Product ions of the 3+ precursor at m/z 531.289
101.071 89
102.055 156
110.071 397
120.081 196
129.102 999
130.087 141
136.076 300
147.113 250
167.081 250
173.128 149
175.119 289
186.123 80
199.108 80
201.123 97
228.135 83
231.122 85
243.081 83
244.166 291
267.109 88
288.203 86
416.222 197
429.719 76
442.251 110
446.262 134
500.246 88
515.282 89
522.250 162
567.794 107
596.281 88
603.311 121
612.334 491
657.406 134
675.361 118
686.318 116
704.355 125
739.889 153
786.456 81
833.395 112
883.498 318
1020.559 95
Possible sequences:
  ISDKQHPELQQIR - very high
Modifications: none
Chemical formula: C68H114N22O22
Calculated mass: 1590.8478 Da
Explained intensity: 29%
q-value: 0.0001
Precursor neutral mass: 1590.845 Da
Residues whose order the peaks leave open: D3-Q5, P7-E8, L9-Q11
Explained peaks:
101.071  imm. Q
102.055  imm. E
110.071  imm. H
173.128  a2
175.119  y1
201.123  b2
288.203  y2
442.251  y7^2
657.406  y5
739.889  y12^2
883.498  y7
1020.559  y8

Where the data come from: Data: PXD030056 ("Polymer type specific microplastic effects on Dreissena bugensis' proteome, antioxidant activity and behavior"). The sample is from Dreissena rostriformis bugensis. Digestive gland lysed in urea/thiourea/CHAPS buffer, sonicated, reduced, alkylated and trypsin-digested in solution; nano-LC on PepMap C18 (50 cm) with 170 min gradient; Q Exactive HF-X data-dependent acquisition, top 15. Conditions of this sample: material: digestive gland. Enzyme used for proteolysis: trypsin. Instrument = Q Exactive HF-X.